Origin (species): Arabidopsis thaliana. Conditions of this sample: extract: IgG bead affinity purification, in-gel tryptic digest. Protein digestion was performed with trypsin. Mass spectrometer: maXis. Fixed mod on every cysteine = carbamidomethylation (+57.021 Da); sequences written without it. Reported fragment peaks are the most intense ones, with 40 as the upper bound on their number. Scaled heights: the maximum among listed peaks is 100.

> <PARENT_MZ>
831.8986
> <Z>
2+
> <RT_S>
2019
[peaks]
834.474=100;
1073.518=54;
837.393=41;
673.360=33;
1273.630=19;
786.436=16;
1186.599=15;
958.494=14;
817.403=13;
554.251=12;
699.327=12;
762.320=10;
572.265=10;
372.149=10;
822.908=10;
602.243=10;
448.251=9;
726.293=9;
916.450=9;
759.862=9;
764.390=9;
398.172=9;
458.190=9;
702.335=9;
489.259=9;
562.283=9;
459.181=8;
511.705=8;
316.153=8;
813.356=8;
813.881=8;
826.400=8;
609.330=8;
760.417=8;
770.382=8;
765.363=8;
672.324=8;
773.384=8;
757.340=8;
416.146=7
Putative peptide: SGSGTSLN[Deamidated]GDLPQSVSR (prob. 0.99)
PTMs: deamidation on N8 | Monoisotopic mass: 1661.7857 Da | Error: -1.8 ppm | Observed mass: 1661.783 Da | Residues the ladder does not order: S1-G2, S3-T5, P12-Q13, S14-R17
Peak annotations:
y10: 1073.518
y6: 673.360
y12: 1273.630
y7: 786.436
y11: 1186.599
y9: 958.494
b9: 762.320
b7-H2O: 572.265
b5-H2O: 372.149
y4: 448.251
y15++: 759.862
b6-H2O: 459.181